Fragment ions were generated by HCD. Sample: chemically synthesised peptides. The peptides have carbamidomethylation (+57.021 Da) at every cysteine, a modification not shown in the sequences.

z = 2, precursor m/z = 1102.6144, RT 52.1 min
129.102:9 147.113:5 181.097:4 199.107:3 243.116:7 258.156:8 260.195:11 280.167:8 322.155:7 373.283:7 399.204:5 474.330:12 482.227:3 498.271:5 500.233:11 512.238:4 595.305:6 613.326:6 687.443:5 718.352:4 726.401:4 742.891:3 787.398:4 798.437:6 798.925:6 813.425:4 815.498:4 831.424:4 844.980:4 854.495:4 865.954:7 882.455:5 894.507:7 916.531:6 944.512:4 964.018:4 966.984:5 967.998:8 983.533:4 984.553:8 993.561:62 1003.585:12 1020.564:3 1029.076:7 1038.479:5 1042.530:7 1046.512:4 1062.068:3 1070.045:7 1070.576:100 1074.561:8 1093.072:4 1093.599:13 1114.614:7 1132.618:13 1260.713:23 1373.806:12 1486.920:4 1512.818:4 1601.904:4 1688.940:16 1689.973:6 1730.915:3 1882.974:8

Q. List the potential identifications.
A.
1. FAPTVSDLLKESTQNVTLLK (0.99)

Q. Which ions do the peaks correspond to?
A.
y1 +K	147.11
y2 +L	260.20
y3 +L	373.28
y4 +T	474.33
y6 +NV	687.44
y7 +Q	815.50
y8 +T	916.53
y9 +S	1003.59
y10 +E	1132.62
y11 +K	1260.71
y12 +L	1373.81
y14 +DL	1601.90
y15 +S	1688.94
y15²⁺	844.98
y16²⁺ +V	894.51
y18²⁺ +PT	993.56
y19²⁺ +A	1029.08
b7	718.35
b8 +L	831.42
b9 +L	944.51
b16	1730.92
b16²⁺	865.95
y1-H2O	129.10
y10-H2O	1114.61
y18-H2O²⁺	984.55
b4-H2O	399.20
b5-H2O	498.27
b8-H2O	813.43
b18-H2O²⁺	964.02
b19-H2O²⁺	1020.56
p-H2O²⁺	1093.60
internal-PT-H2O	181.10
internal-PT	199.11
internal-PTVSD	500.23

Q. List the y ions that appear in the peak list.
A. y1, y2, y3, y4, y6, y7, y8, y9, y10, y11, y12, y14, y15, y16, y18 and y19.